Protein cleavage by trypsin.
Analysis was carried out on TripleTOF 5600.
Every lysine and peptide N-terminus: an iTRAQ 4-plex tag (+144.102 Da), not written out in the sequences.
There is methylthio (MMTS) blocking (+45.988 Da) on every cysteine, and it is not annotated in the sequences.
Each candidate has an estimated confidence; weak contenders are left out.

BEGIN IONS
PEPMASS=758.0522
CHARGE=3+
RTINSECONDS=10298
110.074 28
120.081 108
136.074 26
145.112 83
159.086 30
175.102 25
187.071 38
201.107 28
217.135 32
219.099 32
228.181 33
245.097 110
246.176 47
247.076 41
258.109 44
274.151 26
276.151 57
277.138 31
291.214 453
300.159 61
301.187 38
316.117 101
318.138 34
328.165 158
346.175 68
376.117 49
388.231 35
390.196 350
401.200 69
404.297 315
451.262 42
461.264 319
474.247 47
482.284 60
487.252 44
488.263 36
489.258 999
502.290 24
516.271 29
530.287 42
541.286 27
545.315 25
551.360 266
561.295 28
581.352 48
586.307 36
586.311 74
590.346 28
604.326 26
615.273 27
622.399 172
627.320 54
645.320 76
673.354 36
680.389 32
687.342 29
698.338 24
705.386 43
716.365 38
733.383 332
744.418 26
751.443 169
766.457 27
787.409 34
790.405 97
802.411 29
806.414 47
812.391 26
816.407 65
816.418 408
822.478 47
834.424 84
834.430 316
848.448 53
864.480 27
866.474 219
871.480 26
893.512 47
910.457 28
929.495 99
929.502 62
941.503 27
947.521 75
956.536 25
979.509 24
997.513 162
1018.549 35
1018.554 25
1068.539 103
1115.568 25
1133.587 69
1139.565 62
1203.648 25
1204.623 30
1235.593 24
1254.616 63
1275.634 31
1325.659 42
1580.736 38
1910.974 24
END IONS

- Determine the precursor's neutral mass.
  2271.135 Da, from (m/z − 1.00728) × 3.

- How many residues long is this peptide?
  Peptide length = 18 residues.

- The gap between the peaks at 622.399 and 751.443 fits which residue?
  The step is 129.044; glutamate (E) has residue mass 129.043 and matches it.

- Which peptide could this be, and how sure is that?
  MNVPFTLADAAMDEAFLK
ID confidence: almost certain
Not ruled out: nothing close

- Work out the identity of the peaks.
  120.081 imm. F | 187.071 internal AD | 247.076 internal MD | 258.109 internal ADA | 276.151 b1 | 291.214 y1 | 328.165 internal PFT-H2O | 346.175 internal PFT | 376.117 internal MDE | 390.196 b2 | 401.200 internal TLAD | 404.297 y2 | 461.264 a3 | 489.258 b3 | 551.360 y3 | 561.295 y9-H2O 2+ | 586.311 b4 | 622.399 y4 | 645.320 internal PFTLAD | 705.386 a5 | 716.365 b5-NH3 | 733.383 b5 | 751.443 y5 | 816.418 b6-H2O | 834.430 b6 | 848.448 y6-H2O | 866.474 y6 | 929.502 b7-H2O | 947.521 b7 | 979.509 y7-H2O | 997.513 y7 | 1018.549 b8 | 1068.539 y8 | 1115.568 b9-H2O | 1133.587 b9 | 1204.623 b10 | 1254.616 y10 | 1275.634 b11 | 1325.659 y11